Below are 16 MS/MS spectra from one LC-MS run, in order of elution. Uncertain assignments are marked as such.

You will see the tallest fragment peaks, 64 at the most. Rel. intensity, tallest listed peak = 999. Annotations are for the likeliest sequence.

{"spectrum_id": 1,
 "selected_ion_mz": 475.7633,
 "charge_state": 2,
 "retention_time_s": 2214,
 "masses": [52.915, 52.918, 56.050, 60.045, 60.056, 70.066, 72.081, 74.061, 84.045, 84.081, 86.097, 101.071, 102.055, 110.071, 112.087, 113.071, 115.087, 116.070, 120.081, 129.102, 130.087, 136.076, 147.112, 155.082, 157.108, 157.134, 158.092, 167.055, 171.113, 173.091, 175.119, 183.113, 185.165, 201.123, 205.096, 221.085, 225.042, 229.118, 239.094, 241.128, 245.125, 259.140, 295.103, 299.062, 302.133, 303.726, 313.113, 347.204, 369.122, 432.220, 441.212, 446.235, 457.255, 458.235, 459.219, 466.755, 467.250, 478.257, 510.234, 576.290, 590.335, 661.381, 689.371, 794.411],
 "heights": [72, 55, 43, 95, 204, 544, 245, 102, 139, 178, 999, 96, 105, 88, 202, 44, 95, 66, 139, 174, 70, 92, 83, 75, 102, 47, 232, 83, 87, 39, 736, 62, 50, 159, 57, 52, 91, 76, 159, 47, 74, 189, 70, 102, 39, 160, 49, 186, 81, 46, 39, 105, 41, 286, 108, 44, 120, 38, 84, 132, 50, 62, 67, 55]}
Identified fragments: imm(S) at 60.045, imm(T) at 74.061, imm(L/I) at 86.097, imm(R-NH3) at 112.087, imm(F) at 120.081, y(1)-H2O+ at 157.108, y(1)-NH3+ at 158.092, y(1)+ at 175.119, y(2)-NH3+ at 245.125, precursor-H2O++ at 466.755, precursor-NH3++ at 467.250, b(5)+ at 576.290, y(5)+ at 590.335, a(6)+ at 661.381, b(6)+ at 689.371, y(7)+ at 794.411
Peptide call: RGFTNISR (0.99)

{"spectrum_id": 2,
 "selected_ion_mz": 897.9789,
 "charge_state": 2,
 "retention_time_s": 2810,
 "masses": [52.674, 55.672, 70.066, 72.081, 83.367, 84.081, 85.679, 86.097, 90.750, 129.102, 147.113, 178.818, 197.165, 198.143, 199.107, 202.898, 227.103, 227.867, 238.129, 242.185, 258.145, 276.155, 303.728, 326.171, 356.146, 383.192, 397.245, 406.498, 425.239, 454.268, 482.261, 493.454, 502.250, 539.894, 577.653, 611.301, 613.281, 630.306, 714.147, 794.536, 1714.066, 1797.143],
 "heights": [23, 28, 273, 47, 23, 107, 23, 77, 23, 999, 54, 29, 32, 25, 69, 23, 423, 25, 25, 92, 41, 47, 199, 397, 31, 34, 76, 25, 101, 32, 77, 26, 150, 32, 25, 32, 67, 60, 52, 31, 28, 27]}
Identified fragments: imm(P) at 70.066, imm(V) at 72.081, imm(K-NH3) at 84.081, imm(L/I) at 86.097, y(1)-H2O+ at 129.102, y(1)+ at 147.113, b(2)+ at 242.185, y(2)-H2O+ at 258.145, y(2)+ at 276.155, int(PEV) at 326.171, int(PEE) at 356.146, int(PEVV) at 425.239, int(KPEV) at 454.268, int(PEVVG) at 482.261, y(4)+ at 502.250, int(PEVVGE) at 611.301, y(5)-NH3+ at 613.281, y(5)+ at 630.306
Peptide call: IKPEVVGEVVDQPEEK (0.90)

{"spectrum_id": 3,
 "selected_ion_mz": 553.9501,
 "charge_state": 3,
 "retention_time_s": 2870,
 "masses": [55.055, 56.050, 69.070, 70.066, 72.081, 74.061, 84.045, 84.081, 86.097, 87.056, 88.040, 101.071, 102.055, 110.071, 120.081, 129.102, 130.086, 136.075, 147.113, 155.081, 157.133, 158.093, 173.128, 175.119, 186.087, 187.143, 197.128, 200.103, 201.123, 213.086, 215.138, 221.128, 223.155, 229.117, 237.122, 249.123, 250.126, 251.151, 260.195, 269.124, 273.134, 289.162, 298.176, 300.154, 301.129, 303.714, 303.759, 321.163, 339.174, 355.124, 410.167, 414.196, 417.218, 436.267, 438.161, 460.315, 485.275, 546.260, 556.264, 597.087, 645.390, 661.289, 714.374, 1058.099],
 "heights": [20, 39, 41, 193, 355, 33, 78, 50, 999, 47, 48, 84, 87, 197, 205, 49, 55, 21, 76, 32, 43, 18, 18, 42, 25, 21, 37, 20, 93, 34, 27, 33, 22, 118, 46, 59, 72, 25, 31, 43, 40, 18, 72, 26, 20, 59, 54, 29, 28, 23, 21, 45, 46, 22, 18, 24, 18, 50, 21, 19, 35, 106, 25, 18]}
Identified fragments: imm(P) at 70.066, imm(V) at 72.081, y(1)++ at 74.061, imm(E-H2O) at 84.045, imm(K-NH3) at 84.081, imm(L/I) at 86.097, imm(N) at 87.056, imm(Q) at 101.071, imm(E) at 102.055, imm(F) at 120.081, y(1)-H2O+ at 129.102, y(1)-NH3+ at 130.086, y(1)+ at 147.113, int(PG) at 155.081, int(AN-CO) at 158.093, int(AN) at 186.087, a(2)+ at 201.123, b(2)+ at 229.117, y(2)+ at 260.195, int(NPG) at 269.124, b(3)+ at 300.154, b(4)+ at 414.196, y(4)+ at 460.315, y(6)+ at 645.390
Peptide call: VEANPGNGEFGQTVIK (0.90)

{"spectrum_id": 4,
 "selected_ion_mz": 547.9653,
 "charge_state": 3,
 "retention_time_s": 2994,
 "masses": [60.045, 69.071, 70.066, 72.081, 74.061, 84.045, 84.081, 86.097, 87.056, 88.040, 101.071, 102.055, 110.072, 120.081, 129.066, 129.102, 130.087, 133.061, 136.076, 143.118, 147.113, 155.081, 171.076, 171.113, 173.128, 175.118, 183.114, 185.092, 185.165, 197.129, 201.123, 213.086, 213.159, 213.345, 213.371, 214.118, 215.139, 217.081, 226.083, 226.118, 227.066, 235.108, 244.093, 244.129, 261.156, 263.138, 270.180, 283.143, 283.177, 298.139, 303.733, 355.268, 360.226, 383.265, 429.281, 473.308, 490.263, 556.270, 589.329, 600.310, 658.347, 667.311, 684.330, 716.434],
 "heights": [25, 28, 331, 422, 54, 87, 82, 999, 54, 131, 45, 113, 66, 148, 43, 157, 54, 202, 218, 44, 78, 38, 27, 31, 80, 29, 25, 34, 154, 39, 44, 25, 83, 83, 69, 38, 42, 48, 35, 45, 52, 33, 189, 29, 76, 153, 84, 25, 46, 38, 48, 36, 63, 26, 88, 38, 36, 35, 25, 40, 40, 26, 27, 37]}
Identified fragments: imm(S) at 60.045, imm(V) at 72.081, y(1)++ at 74.061, imm(E-H2O) at 84.045, imm(K-NH3) at 84.081, imm(L/I) at 86.097, imm(N) at 87.056, a(1)+ at 101.071, imm(E) at 102.055, y(1)-H2O+ at 129.102, y(1)-NH3+ at 130.087, y(1)+ at 147.113, y(2)-NH3+ at 244.129, y(2)+ at 261.156, y(3)+ at 360.226, y(4)+ at 473.308, b(5)+ at 556.270, b(7)-NH3+ at 667.311, b(7)+ at 684.330, y(7)+ at 716.434
Peptide call: QIAENAGLEGSVIVNK (0.90)

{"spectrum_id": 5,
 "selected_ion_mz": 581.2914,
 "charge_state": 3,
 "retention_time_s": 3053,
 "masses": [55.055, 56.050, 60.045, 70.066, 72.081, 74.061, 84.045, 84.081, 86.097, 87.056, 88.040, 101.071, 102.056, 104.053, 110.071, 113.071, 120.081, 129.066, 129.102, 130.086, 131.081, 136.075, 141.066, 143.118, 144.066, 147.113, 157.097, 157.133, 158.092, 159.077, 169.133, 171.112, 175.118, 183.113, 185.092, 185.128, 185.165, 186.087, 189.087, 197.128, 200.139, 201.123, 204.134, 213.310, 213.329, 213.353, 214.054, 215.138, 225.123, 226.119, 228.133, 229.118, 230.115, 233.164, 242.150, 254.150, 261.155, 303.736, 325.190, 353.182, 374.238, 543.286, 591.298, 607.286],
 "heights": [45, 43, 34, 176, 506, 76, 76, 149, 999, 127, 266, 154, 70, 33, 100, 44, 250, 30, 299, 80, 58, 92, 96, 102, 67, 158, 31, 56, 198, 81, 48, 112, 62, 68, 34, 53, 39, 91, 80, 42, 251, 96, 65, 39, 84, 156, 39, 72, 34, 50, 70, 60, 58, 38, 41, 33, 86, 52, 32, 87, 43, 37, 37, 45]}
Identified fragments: imm(V) at 72.081, y(1)++ at 74.061, imm(E-H2O) at 84.045, imm(K-NH3) at 84.081, imm(L/I) at 86.097, a(1)+ at 87.056, imm(D) at 88.040, imm(E) at 102.056, imm(H) at 110.071, imm(F) at 120.081, y(1)-H2O+ at 129.102, y(1)-NH3+ at 130.086, y(2)++ at 131.081, int(AV-CO) at 143.118, y(1)+ at 147.113, a(2)+ at 158.092, int(AV) at 171.112, b(2)+ at 186.087, int(LN-CO) at 200.139, int(EV-CO) at 201.123, int(LN) at 228.133, int(EV) at 229.118, y(2)+ at 261.155, y(3)+ at 374.238
Peptide call: NAVDNGHEVVAFDLNK (0.30)

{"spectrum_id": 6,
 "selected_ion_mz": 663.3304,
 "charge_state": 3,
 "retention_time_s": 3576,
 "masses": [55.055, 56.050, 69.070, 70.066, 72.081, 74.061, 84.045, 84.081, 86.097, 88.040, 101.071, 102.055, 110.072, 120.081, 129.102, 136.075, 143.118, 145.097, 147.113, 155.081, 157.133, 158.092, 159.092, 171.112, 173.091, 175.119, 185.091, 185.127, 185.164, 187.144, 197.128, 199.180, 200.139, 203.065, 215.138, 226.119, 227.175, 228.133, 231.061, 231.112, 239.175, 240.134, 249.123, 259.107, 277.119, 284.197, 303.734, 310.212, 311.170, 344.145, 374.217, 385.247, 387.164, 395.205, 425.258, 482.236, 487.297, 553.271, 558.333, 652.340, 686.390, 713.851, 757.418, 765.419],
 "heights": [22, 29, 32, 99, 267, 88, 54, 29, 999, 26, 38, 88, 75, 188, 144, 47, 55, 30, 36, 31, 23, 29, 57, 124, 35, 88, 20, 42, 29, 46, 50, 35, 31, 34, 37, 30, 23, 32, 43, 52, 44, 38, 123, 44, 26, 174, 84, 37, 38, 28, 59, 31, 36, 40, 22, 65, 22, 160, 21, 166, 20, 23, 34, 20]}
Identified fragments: imm(P) at 70.066, imm(V) at 72.081, imm(T) at 74.061, imm(E-H2O) at 84.045, imm(K-NH3) at 84.081, imm(L/I) at 86.097, a(1)+ at 102.055, imm(F) at 120.081, imm(Y) at 136.075, y(1)-NH3+ at 158.092, y(1)+ at 175.119, int(PS) at 185.091, int(TI-CO) at 187.144, int(TI-H2O) at 197.128, int(TI) at 215.138, a(2)+ at 249.123, b(2)-H2O+ at 259.107, b(2)+ at 277.119, y(7)-H2O++ at 374.217, int(TIVA) at 385.247, b(4)-H2O+ at 387.164, y(3)+ at 395.205, y(4)+ at 482.236, y(5)+ at 553.271, y(6)+ at 652.340, y(7)+ at 765.419
Peptide call: EFGAEKPSFETIVASGYR (0.90)
Probably co-isolated: VAIITAAQALAQR, charge 2, m/z 663.40; its peaks: b(2)+ at 171.112, b(3)+ at 284.197, y(4)+ at 487.297, y(5)+ at 558.333, y(6)+ at 686.390

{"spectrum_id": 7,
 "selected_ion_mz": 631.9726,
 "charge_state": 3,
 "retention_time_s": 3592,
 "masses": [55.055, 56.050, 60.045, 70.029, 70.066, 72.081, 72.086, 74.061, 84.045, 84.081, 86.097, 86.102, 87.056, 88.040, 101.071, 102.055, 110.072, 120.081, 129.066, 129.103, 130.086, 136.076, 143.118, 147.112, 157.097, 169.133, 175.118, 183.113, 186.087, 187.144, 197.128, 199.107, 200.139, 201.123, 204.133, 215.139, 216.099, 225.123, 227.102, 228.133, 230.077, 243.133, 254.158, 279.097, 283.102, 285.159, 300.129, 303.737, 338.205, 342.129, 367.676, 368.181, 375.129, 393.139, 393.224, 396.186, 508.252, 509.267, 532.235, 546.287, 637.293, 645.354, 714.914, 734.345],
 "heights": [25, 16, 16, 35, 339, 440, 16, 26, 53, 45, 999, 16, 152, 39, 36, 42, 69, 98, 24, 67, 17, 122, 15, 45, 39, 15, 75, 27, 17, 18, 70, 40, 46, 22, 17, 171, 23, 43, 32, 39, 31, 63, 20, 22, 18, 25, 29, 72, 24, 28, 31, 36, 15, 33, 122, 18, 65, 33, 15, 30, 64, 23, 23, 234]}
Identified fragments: imm(P) at 70.066, imm(E-H2O) at 84.045, imm(L/I) at 86.097, imm(N) at 87.056, imm(D) at 88.040, imm(Q) at 101.071, a(1)+ at 102.055, imm(F) at 120.081, imm(Y) at 136.076, y(1)+ at 175.118, int(GQ) at 186.087, int(PE-CO) at 199.107, int(LN-CO) at 200.139, a(2)+ at 215.139, b(2)-H2O+ at 225.123, int(PE) at 227.102, int(LN) at 228.133, int(DN) at 230.077, b(2)+ at 243.133, int(YD) at 279.097, int(NGQ) at 300.129, b(3)-H2O+ at 338.205, int(PED) at 342.129, y(6)++ at 367.676, int(YDN) at 393.139, y(3)+ at 393.224, y(4)+ at 508.252, b(5)-H2O+ at 509.267, y(5)+ at 637.293, y(6)+ at 734.345
Peptide call: EILNGQYDNLPEDAFR (0.90)

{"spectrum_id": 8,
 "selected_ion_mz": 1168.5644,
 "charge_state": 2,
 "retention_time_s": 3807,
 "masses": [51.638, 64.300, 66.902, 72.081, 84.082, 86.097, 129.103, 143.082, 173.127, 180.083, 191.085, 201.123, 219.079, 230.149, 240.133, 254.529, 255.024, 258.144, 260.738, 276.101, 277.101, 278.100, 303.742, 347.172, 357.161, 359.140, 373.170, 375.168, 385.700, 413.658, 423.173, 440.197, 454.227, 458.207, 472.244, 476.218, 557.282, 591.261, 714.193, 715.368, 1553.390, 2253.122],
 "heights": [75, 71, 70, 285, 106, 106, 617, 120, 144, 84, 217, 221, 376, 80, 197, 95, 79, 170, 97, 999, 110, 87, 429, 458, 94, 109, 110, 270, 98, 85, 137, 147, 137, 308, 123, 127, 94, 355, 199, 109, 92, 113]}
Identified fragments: imm(V) at 72.081, imm(K-NH3) at 84.082, imm(L/I) at 86.097, int(VT-CO) at 173.127, a(2)+ at 191.085, int(VT) at 201.123, b(2)+ at 219.079, int(KE-CO) at 230.149, int(KE-H2O) at 240.133, int(KE) at 258.144, b(3)+ at 276.101, a(4)+ at 347.172, b(4)-H2O+ at 357.161, int(KED) at 373.170, b(4)+ at 375.168, b(5)-H2O+ at 458.207, b(5)+ at 476.218, b(6)-H2O+ at 557.282, y(5)+ at 591.261
Peptide call: SMGVTVDGVDLTVEGTAIKEDAE (0.60)

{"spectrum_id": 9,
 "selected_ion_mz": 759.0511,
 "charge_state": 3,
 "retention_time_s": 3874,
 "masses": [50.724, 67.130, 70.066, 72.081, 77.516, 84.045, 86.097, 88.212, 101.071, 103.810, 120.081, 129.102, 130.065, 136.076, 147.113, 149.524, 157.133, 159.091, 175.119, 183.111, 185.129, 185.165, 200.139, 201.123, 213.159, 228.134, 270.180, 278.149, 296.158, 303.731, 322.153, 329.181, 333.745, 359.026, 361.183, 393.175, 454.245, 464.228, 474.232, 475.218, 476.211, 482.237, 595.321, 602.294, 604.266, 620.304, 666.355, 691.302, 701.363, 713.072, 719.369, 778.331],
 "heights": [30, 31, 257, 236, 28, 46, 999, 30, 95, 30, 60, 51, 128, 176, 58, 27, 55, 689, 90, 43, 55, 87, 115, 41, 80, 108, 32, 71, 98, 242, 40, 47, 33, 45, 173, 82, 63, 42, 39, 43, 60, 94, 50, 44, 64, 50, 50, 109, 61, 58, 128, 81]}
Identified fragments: imm(P) at 70.066, imm(V) at 72.081, imm(E-H2O) at 84.045, imm(L/I) at 86.097, a(1)+ at 101.071, imm(Y) at 136.076, int(LA-CO) at 157.133, imm(W) at 159.091, y(1)+ at 175.119, int(VT-H2O) at 183.111, int(LA) at 185.129, a(2)+ at 200.139, int(VT) at 201.123, b(2)+ at 228.134, int(PPT-H2O) at 278.149, int(PPT) at 296.158, b(3)+ at 329.181, y(3)+ at 361.183, int(TYQ) at 393.175, b(4)-H2O+ at 474.232, b(4)-NH3+ at 475.218, y(4)+ at 476.211, int(PPTW) at 482.237, int(PPTWL) at 595.321, b(5)-H2O+ at 602.294, y(5)+ at 604.266, b(5)+ at 620.304, y(6)+ at 691.302, b(6)-H2O+ at 701.363, b(6)+ at 719.369, y(7)+ at 778.331
Peptide call: QVTYQVPPTWLALSSQDGER (0.99)

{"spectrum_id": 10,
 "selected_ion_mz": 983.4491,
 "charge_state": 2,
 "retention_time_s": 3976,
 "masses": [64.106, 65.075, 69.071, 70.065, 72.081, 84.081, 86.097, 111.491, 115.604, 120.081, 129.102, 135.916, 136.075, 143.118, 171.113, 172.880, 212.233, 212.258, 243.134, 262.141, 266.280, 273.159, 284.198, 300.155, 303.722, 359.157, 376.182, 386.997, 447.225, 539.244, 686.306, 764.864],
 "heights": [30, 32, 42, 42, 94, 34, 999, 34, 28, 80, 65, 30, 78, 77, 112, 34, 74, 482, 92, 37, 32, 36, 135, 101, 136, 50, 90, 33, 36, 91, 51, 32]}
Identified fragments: imm(K-NH3) at 84.081, imm(L/I) at 86.097, imm(F) at 120.081, y(1)-H2O+ at 129.102, imm(Y) at 136.075, a(2)+ at 143.118, b(2)+ at 171.113, int(IE) at 243.134, y(2)+ at 262.141, b(3)+ at 284.198, int(GIE) at 300.155, y(3)-NH3+ at 359.157, y(3)+ at 376.182, int(GIEF) at 447.225, y(4)+ at 539.244, y(5)+ at 686.306
Peptide call: LGIEFDSFNGEAFYNDK (0.90)

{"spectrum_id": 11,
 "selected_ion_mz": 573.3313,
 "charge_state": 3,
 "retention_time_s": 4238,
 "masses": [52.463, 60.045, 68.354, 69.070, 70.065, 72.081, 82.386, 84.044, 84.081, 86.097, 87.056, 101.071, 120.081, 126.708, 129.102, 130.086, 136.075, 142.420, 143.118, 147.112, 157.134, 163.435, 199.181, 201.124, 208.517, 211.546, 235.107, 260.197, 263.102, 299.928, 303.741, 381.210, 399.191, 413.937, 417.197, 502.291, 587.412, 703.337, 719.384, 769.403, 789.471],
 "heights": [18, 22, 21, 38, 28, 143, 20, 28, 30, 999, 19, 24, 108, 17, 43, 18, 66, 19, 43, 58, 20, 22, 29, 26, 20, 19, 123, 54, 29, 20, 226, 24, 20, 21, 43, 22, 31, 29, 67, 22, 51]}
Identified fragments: imm(S) at 60.045, imm(V) at 72.081, imm(K-NH3) at 84.081, imm(L/I) at 86.097, y(1)-H2O+ at 129.102, y(1)-NH3+ at 130.086, a(2)+ at 143.118, y(1)+ at 147.112, int(IS) at 201.124, y(2)+ at 260.197, int(ISDT) at 417.197, y(5)+ at 587.412, b(8)+ at 703.337, y(7)+ at 789.471
Peptide call: VAGM(ox)LASGLISDTLLLK (0.90)

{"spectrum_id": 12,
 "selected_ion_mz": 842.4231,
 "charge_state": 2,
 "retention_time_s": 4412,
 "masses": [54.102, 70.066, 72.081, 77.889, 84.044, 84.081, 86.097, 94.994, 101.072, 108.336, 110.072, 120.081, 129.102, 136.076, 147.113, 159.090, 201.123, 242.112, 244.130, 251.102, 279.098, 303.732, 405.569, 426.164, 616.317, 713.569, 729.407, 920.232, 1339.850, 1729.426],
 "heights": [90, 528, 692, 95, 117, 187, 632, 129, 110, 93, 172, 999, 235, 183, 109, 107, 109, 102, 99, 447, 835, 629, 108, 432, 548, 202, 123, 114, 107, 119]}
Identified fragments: imm(P) at 70.066, imm(V) at 72.081, imm(L/I) at 86.097, imm(F) at 120.081, imm(Y) at 136.076, imm(W) at 159.090, int(VT) at 201.123, a(2)+ at 251.102, b(2)+ at 279.098, b(3)+ at 426.164, y(5)+ at 616.317, y(6)+ at 729.407
Peptide call: DYFVTDLTLPAWSR (0.90)

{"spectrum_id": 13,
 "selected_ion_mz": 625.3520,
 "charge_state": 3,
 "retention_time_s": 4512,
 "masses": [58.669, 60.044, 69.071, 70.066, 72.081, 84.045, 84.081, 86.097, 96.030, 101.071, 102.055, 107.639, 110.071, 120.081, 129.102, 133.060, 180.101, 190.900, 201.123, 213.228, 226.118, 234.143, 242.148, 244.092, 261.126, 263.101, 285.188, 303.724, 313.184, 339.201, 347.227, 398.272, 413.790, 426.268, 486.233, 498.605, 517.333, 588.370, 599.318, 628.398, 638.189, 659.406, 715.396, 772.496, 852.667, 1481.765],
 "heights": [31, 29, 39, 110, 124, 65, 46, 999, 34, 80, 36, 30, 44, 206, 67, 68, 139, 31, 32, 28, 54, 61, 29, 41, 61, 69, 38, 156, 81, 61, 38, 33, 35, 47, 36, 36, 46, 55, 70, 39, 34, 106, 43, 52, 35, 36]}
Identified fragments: imm(S) at 60.044, imm(P) at 70.066, imm(Q-NH3) at 84.045, imm(K-NH3) at 84.081, imm(L/I) at 86.097, imm(Q) at 101.071, imm(F) at 120.081, y(1)-H2O+ at 129.102, int(IS) at 201.123, int(PQ) at 226.118, y(2)+ at 234.143, int(QL) at 242.148, int(DQ) at 244.092, b(2)+ at 261.126, int(FD) at 263.101, int(IAAG) at 313.184, int(PQL) at 339.201, y(3)+ at 347.227, int(QIIA) at 426.268, b(4)+ at 486.233, y(5)+ at 517.333, y(6)+ at 588.370, b(5)+ at 599.318, y(7)+ at 659.406, y(8)+ at 772.496
Peptide call: IM(ox)PQLFDQIIAAGLISK (0.99)

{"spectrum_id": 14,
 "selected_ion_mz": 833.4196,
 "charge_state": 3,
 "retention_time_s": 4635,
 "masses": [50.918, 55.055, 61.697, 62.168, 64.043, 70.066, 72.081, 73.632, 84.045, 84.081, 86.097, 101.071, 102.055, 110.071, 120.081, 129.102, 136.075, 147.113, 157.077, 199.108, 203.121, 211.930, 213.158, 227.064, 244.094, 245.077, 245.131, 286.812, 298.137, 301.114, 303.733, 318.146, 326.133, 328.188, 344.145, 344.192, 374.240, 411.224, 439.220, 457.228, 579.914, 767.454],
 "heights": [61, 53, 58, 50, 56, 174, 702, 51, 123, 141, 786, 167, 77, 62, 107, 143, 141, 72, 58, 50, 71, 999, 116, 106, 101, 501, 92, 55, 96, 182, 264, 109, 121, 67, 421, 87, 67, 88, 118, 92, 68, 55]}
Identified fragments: imm(V) at 72.081, imm(E-H2O) at 84.045, imm(K-NH3) at 84.081, imm(L/I) at 86.097, imm(Q) at 101.071, a(1)+ at 102.055, imm(H) at 110.071, y(1)-H2O+ at 129.102, y(1)+ at 147.113, int(VL) at 213.158, b(2)-H2O+ at 227.064, int(DQ) at 244.094, b(2)+ at 245.077, int(LM) at 245.131, int(GDQ) at 301.114, b(3)-H2O+ at 326.133, int(DVL) at 328.188, b(3)+ at 344.145, y(4)+ at 374.240, b(4)-H2O+ at 439.220, b(4)+ at 457.228
Peptide call: EDVLMVGDQMLTDVWAAHLAGVK (0.60)

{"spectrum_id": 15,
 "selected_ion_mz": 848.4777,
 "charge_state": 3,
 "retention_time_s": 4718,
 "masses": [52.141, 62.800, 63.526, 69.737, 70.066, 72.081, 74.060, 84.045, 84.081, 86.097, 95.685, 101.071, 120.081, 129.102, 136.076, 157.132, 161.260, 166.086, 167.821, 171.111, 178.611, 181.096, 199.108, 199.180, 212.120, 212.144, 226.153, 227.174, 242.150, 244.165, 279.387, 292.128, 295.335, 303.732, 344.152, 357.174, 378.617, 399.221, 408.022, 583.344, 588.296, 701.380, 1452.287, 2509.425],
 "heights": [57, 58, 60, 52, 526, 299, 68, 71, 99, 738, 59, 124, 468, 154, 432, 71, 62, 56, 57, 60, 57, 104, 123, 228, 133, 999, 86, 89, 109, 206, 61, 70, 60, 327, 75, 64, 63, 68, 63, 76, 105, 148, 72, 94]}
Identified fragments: imm(P) at 70.066, imm(V) at 72.081, y(1)++ at 74.060, imm(E-H2O) at 84.045, imm(K-NH3) at 84.081, imm(L/I) at 86.097, imm(Q) at 101.071, imm(F) at 120.081, y(1)-H2O+ at 129.102, imm(Y) at 136.076, int(VA) at 171.111, int(PT-H2O) at 181.096, int(PT) at 199.108, a(2)+ at 199.180, y(2)-H2O+ at 226.153, b(2)+ at 227.174, int(GAL) at 242.150, y(2)+ at 244.165, int(YQ) at 292.128, int(LEN) at 357.174, y(7)-NH3++ at 399.221, b(6)+ at 583.344, y(5)+ at 588.296, y(6)+ at 701.380
Peptide call: LLEGVAVGALFPTYQAVILENTPK (0.90)

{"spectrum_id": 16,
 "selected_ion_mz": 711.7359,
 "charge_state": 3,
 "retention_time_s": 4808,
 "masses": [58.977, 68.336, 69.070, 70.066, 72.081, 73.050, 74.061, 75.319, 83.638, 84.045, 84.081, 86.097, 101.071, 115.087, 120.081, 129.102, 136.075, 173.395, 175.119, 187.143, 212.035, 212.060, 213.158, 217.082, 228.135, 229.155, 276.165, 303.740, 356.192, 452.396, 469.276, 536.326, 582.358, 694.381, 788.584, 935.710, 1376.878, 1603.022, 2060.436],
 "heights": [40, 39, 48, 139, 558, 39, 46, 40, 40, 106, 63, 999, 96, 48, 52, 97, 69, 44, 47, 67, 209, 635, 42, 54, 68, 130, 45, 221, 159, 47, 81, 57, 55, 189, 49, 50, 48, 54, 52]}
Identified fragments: imm(V) at 72.081, imm(T) at 74.061, imm(Q-NH3) at 84.045, imm(L/I) at 86.097, imm(Q) at 101.071, imm(F) at 120.081, y(1)+ at 175.119, int(TD) at 217.082, b(2)+ at 228.135, y(2)+ at 276.165, b(3)+ at 356.192, b(4)+ at 469.276, y(4)+ at 536.326, b(5)+ at 582.358, y(6)+ at 694.381
Peptide call: INQILGTDLSVATISAIFTR (0.90)

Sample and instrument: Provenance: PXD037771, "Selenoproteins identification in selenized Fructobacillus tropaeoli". The sample comes from Fructobacillus tropaeoli. Sample details: strain: CRL 2034; material: cell-free extract; medium: MRSf; time: 24 h growth; extract: size-exclusion chromatography selenium peak fraction, trypsin digest. Digestion protease: trypsin. Spectra were acquired by HCD fragmentation; the instrument was Q Exactive HF.